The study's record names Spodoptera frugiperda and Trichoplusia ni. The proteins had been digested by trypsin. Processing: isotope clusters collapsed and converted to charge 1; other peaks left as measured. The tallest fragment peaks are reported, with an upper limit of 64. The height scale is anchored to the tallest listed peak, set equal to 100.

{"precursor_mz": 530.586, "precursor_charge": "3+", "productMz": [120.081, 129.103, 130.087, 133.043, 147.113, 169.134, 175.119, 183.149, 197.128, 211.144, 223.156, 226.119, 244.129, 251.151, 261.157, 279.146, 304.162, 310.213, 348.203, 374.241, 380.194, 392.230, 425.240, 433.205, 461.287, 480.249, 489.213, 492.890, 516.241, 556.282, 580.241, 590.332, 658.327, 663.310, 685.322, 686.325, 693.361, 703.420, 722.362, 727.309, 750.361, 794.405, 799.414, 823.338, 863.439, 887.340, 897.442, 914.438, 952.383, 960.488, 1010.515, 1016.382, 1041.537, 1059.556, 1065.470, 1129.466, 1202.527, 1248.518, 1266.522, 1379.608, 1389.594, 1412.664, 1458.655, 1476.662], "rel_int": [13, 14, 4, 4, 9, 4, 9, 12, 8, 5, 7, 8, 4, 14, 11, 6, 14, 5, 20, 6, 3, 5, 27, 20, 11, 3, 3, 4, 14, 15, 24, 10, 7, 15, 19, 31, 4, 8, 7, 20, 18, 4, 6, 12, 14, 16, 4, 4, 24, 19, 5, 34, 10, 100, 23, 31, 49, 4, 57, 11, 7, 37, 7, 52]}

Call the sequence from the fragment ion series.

Precursor m/z 530.586 at 3+ works out to 1588.736 Da neutral mass.

y series, C-terminal end first, starting from the mass of water plus a proton (19.018):
y1 175.119: +156.101 = R
y2 304.162: +129.043 = E
y3 433.205: +129.043 = E
y4 580.241: +147.036 = M(+15.99)
y5 727.309: +147.068 = F
y6 887.340: +160.031 = C(+57.02)
y7 1016.382: +129.042 = E
y8 1129.466: +113.084 = L/I
y9 1266.522: +137.056 = H
y10 1379.608: +113.086 = L/I
y11 1476.662: +97.054 = P
Last y ion to MH+: 113.08 = L/I

b ions, from the N-terminus, starting at a proton (1.007):
b2 211.144: +210.137 = a gap, perhaps L/I + P
b4 461.287: +250.143 = a gap, perhaps H + L/I
b6 703.420: +242.133 = a gap, perhaps E + L/I, or K + N
b7 863.439: +160.019 = C(+57.02)
b8 1010.515: +147.076 = F

The peptide matched here is LPIHIEC[Carbamidomethyl]FM[Oxidation]EER; its mass is calculated as 1588.738 Da. The masses do not tell L from I, so that choice is not read from the ladders.

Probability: 99%
Fragment assignments: 120.081: F immonium, 133.043: C(cam) immonium, 175.119: y1, 183.149: a2, 211.144: b2, 304.162: y2, 348.203: PIH internal, 380.194: HIE internal, 433.205: y3, 461.287: b4, 492.890: y11(3+), 516.241: y4-CH4SO, 580.241: y4, 590.332: PIHIE internal, 663.310: y5-CH4SO, 703.420: b6, 727.309: y5, 750.361: PIHIEC[Carbamidomethyl] internal, 823.338: y6-CH4SO, 863.439: b7, 887.340: y6, 952.383: y7-CH4SO, 1010.515: b8, 1016.382: y7, 1065.470: y8-CH4SO, 1129.466: y8, 1202.527: y9-CH4SO, 1248.518: y9-H2O, 1266.522: y9, 1379.608: y10, 1412.664: y11-CH4SO, 1458.655: y11-H2O, 1476.662: y11